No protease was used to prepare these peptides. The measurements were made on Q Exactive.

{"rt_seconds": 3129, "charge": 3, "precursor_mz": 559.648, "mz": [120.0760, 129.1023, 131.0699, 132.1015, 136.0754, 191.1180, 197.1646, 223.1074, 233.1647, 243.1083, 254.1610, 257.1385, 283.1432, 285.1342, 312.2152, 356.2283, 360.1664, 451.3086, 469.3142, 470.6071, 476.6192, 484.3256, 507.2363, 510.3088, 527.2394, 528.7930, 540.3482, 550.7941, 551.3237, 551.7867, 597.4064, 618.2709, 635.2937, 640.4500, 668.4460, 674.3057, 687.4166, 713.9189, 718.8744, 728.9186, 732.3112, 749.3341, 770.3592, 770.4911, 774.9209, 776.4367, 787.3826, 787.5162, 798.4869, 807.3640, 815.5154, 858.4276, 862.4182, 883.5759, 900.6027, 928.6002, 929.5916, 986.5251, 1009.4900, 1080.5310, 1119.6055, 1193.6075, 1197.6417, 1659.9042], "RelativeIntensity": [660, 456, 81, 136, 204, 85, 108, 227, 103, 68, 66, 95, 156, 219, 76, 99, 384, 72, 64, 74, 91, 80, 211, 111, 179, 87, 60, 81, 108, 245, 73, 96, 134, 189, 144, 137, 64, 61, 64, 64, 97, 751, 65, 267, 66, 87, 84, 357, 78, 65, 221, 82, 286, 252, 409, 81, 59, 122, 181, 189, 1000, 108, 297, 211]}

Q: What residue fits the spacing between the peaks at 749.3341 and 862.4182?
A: Delta = 113.0841; match: leucine or isoleucine (L/I) (residue mass 113.0841).

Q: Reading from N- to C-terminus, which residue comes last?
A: It is glycine (G).

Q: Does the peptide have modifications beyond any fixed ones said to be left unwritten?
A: No reportable modification.

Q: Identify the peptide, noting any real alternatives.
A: KLNKLAFLNQFHFG [99%]

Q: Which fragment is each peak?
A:
y2: 223.1074
b3: 356.2283
y3: 360.1664
internal-LNKL: 469.3142
b4: 484.3256
y4: 507.2363
internal-NQFH: 527.2394
b5: 597.4064
y5-17: 618.2709
y5: 635.2937
a6: 640.4500
b6: 668.4460
y6-17: 732.3112
y6: 749.3341
y13^2: 774.9209
a7: 787.5162
b7-17: 798.4869
b7: 815.5154
y7: 862.4182
a8: 900.6027
b8: 928.6002
y8: 1009.4900
y9: 1080.5310
y10: 1193.6075

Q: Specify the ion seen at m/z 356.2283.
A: m/z 356.2283, ion b3, the first 3 residues (KLN), charge 1+.